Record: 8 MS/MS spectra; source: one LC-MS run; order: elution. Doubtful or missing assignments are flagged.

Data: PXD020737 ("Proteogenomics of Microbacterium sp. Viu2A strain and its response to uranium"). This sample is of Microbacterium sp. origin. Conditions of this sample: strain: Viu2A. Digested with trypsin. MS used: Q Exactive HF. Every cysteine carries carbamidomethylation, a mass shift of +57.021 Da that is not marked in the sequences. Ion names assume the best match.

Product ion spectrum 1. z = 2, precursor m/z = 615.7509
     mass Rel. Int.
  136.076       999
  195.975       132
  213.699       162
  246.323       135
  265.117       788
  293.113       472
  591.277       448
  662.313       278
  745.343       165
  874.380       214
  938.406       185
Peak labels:
- 591.277: y5
- 662.313: y6
- 938.406: y8
- 293.113: b2
- 745.343: y7-CH4SO
- 265.117: a2
- 136.076: Y immonium
Peptide call: YEEM[Oxidation]ASEAER
Posterior probability: 90%
Mods: oxidation on M4
Formula: C49H75N13O22S
From protein: Energy-dependent translational throttle protein EttA (ettA, A0ACD4B1E5)

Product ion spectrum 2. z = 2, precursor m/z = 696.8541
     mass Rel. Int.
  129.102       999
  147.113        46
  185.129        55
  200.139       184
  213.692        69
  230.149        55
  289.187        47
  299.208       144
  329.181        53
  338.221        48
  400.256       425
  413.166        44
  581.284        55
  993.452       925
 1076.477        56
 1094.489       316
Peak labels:
- 147.113: y1
- 289.187: y3
- 993.452: y9
- 1094.489: y10
- 299.208: b3
- 400.256: b4
- 129.102: y1-H2O
- 200.139: y2-H2O
- 230.149: int. KT
- 413.166: int. PDEA
Peptide call: VAKTPDEAYEAAK
Posterior probability: 90%
Mods: none
Formula: C61H97N15O22
From protein: Succinate--CoA ligase [ADP-forming] subunit beta (sucC, A0AAD3X1V0)

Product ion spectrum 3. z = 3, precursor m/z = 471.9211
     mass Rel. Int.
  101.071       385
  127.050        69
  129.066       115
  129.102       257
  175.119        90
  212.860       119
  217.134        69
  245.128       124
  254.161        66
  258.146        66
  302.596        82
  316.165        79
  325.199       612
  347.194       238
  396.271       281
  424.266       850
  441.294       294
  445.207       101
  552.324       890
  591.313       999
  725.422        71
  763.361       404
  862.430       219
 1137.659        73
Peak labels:
- 347.194: y3
- 591.313: y5
- 763.361: y7
- 862.430: y8
- 254.161: b2
- 325.199: b3
- 424.266: b4
- 552.324: b5
- 129.102: y1-H2O
- 258.146: y2-H2O
- 396.271: a4
- 217.134: int. PF-CO
- 245.128: int. PF
- 316.165: int. PFA
- 445.207: int. PFAE
- 101.071: Q immonium
Peptide call: RPAVQVGDPFAEK
Posterior probability: 99%
Mods: none
Formula: C63H100N18O19

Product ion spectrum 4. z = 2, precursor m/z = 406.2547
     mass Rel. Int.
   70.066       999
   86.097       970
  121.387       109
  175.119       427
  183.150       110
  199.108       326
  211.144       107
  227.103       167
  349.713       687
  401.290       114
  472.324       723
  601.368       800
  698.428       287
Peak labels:
- 175.119: y1
- 401.290: y3
- 472.324: y4
- 601.368: y5
- 698.428: y6
- 349.713: y6++
- 211.144: b2
- 183.150: a2
- 199.108: int. PE-CO
- 227.103: int. PE
- 70.066: P immonium
- 86.097: L/I immonium
Peptide call: LPEALLR
Posterior probability: 99%
Mods: none
Formula: C37H66N10O10
From protein: Glycine dehydrogenase (decarboxylating) (gcvP, A0AAD3ZZC5)

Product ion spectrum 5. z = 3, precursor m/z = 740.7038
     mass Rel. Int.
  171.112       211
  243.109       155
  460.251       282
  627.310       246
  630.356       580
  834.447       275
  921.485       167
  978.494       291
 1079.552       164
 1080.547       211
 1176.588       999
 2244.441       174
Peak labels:
- 460.251: y6
- 630.356: y8
- 834.447: y10
- 921.485: y11
- 978.494: y12
- 1079.552: y13
- 1176.588: y14
- 627.310: b7
- 171.112: int. GI
- 243.109: int. NAG
- 1080.547: y13 isotope
Peptide call: AAENAGIASSATPTGSGFGLGGGAAK
Posterior probability: 90%
Mods: none
Formula: C93H150N28O35
From protein: Signal recognition particle protein (ffh, A0ACD4B1I5)

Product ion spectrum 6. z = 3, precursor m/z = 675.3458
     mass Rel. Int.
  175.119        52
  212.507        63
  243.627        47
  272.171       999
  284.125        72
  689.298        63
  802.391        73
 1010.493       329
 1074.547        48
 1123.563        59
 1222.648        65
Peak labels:
- 175.119: y1
- 272.171: y2
- 689.298: y6
- 802.391: y7
- 1010.493: b10
- 1123.563: b11
- 1222.648: b12
- 284.125: int. PGE
Peptide call: SSLRPGEPADIVLCAADPR
Posterior probability: 90%
Mods: only the fixed ones
Formula: C85H142N26O29S

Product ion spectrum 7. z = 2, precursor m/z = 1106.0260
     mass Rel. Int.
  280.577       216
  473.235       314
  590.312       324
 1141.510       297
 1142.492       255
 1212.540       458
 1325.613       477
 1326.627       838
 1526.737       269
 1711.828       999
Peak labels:
- 590.312: y6
- 1141.510: y11
- 1212.540: y12
- 1325.613: y13
Peptide call: TGGDGIGGASILASDSFDSTGPTK
Posterior probability: 60%
Alternatives: another sequence or form (prob. 40%)

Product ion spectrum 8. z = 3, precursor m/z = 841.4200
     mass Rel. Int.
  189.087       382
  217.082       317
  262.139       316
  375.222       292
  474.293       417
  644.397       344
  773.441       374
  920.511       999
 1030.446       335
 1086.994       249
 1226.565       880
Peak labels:
- 262.139: y2
- 375.222: y3
- 474.293: y4
- 644.397: y6
- 773.441: y7
- 920.511: y8
- 217.082: b2
- 1030.446: b9
- 1226.565: b11
- 189.087: a2
Peptide call: TDEFDATHLPVFTQFEGLVIDK
Posterior probability: 90%
Mods: none
Formula: C116H172N26O37